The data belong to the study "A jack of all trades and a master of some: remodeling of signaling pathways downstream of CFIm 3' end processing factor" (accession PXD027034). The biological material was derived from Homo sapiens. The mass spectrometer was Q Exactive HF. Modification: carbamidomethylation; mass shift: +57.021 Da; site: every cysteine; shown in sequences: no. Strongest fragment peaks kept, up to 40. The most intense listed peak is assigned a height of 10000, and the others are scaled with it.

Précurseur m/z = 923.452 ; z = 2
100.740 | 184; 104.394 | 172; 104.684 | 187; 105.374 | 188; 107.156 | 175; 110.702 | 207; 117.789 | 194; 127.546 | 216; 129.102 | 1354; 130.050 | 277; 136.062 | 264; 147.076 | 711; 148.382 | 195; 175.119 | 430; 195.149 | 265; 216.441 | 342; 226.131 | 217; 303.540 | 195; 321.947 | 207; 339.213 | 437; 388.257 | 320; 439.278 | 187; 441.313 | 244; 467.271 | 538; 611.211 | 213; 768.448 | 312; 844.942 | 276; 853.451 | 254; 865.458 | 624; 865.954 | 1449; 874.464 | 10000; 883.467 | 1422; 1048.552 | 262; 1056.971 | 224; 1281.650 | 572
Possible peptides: no peptide assigned